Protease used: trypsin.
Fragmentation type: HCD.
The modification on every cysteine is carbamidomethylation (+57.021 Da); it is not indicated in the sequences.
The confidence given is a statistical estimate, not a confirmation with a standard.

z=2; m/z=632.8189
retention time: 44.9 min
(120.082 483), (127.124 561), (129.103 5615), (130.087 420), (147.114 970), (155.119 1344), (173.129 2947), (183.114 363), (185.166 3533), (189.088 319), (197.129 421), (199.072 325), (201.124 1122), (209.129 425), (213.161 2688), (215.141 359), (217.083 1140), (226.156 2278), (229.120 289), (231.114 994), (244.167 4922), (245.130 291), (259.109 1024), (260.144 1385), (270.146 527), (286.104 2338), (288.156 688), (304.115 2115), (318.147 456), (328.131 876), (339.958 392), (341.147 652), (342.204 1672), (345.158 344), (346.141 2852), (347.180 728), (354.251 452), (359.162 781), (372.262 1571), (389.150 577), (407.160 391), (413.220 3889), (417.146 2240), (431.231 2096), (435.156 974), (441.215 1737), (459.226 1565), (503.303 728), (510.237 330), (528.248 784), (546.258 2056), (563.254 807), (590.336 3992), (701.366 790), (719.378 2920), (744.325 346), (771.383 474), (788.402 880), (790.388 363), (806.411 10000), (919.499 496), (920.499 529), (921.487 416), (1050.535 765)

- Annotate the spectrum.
  y1+ +K at 147.114, y2+ +P at 244.167, y3+ +K at 372.262, y4+ +M at 503.303, y5+ +S at 590.336, y6+ +E at 719.378, y7+ +S at 806.411, y8+ +I at 919.499, b2+ +[Gln->pyro-Glu]-QF at 259.109, b3+ +S at 346.141, b4+ +I at 459.226, b5+ +S at 546.258, y1-H2O+ at 129.103, y1-NH3+ at 130.087, y2-H2O+ at 226.156, y3-H2O+ at 354.251, y6-H2O+ at 701.366, y7-H2O+ at 788.402, b3-H2O+ at 328.131, b4-H2O+ at 441.215, b5-H2O+ at 528.248, b7-H2O+ at 744.325, a2+ at 231.114, a3+ at 318.147, a4+ at 431.231, int SI-CO at 173.129, int SI-H2O at 183.114, int SE-CO at 189.088, int SE-H2O at 199.072, int SI at 201.124, int SE at 217.083, int MK at 260.144, int SIS-H2O at 270.146, int SES-H2O at 286.104, int SIS at 288.156, int SES at 304.115, int SESM at 435.156, imm F at 120.082, y8+ 13C at 920.499

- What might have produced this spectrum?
  [Gln->pyro-Glu]-QFSISESMKPK
Posterior probability: 99%

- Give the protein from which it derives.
  Succinate dehydrogenase assembly factor 3, mitochondrial (SDHAF3, Q9NRP4), residues 114 to 124.